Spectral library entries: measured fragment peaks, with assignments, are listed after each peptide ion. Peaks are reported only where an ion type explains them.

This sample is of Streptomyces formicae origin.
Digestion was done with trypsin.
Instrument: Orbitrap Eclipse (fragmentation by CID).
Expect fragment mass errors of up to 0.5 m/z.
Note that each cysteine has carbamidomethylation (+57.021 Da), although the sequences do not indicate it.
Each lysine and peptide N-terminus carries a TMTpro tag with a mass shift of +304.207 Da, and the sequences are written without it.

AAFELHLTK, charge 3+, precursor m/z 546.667
392.77 55 y4-H2O++
401.70 157 y4++
451.32 165 y1
452.30 17 y1 isotope
458.26 204 y5++
478.26 26 b6-H2O++
487.26 999 b6++
540.70 428 prec-H2O+++
552.38 475 y2
553.38 82 y2 isotope
585.33 28 b8-H2O++
594.40 173 b3
647.50 31 y3-H2O
648.37 13 y3-H2O isotope
665.45 342 y3
666.41 68 y3 isotope
723.38 261 b4
724.35 62 b4 isotope
802.47 42 y4
803.44 11 y4 isotope
836.47 359 b5
837.44 104 b5 isotope
Match confidence: 99%

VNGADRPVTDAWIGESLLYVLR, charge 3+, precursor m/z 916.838
404.29 102 b1
459.25 89 b6++
665.36 999 b10++
701.30 135 b11++ or y12-H2O++
761.46 452 b5
762.44 150 b5 isotope
794.40 291 b12++
850.44 178 b13++
863.52 248 y7
864.47 115 y7 isotope
879.45 103 b14++
899.42 241 b6-H2O
900.47 107 b6-H2O isotope
943.94 133 b15++
995.00 741 y17++
1049.62 346 y9
1100.36 346 b18++
1162.62 217 y10
1163.64 154 y10 isotope
1173.59 406 y21++
1182.08 136 b19++
1231.64 129 b20++
1288.15 191 b21++
1419.77 710 y12
Match confidence: 99%

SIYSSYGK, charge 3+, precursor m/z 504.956
336.16 749 y3++
379.72 249 y4++
392.26 290 b1
412.73 640 b5-H2O++
421.72 132 b5++
423.20 165 y5++
451.30 999 y1
452.24 218 y1 isotope
477.29 728 a2
487.30 970 b2-H2O
508.39 193 y2
532.26 724 b7++
668.35 151 b3
671.52 384 y3
672.38 194 y3 isotope
755.46 279 b4
756.54 166 b4 isotope
824.45 873 b5-H2O
842.47 760 b5
Match confidence: 99%